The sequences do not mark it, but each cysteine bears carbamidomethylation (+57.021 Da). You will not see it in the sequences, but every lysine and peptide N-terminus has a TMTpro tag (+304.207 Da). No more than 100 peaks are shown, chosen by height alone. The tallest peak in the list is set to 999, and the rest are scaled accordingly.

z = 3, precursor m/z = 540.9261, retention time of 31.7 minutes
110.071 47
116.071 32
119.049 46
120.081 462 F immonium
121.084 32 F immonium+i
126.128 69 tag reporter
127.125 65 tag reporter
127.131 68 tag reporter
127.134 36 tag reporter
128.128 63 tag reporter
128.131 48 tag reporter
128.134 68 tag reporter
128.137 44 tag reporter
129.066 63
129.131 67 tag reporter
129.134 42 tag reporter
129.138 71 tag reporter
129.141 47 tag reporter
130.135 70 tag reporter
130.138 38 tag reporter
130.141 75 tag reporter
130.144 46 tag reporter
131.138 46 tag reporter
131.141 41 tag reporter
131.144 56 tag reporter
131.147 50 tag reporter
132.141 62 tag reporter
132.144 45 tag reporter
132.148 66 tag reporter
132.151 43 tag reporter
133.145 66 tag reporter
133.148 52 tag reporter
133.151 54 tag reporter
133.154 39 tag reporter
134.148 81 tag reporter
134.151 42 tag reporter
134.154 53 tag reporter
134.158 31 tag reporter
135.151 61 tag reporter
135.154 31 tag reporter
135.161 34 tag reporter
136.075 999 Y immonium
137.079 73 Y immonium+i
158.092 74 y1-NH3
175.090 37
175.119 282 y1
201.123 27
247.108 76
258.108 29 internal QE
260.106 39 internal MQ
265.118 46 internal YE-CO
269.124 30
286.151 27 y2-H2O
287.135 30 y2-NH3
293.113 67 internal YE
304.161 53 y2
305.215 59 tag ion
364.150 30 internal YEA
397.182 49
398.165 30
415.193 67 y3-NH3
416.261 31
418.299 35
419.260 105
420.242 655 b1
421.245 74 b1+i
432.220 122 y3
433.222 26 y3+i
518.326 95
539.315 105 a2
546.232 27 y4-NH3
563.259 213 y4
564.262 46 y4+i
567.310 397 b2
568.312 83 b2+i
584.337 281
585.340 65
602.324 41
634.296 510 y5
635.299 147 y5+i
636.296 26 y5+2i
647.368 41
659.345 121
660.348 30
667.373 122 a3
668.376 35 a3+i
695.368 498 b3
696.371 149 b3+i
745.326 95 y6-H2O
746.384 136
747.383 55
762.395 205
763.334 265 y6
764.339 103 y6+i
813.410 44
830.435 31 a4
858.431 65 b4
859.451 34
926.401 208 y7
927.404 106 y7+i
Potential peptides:
#1 DFQYEAMQER, probability 0.99
Formula: C64[13C]7H106N16[15N]2O23S; Calculated monoisotopic mass: 1619.7574 Da; Precursor error: -0.6 ppm; Intensity explained: 83%; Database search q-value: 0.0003; Source protein: Tuftelin-interacting protein 11 (TFIP11, Q9UBB9); Protein positions: 742-751; Neutral mass: 1619.756 Da; Stretches of unproven order: none

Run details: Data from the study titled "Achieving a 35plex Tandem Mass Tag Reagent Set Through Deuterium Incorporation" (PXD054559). organism=Homo sapiens. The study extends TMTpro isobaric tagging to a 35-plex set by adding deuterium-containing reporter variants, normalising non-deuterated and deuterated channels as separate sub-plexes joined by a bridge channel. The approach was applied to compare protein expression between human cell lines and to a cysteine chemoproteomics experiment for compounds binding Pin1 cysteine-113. Sample conditions: material: cells. Proteins were digested with trypsin. Fragmentation: HCD.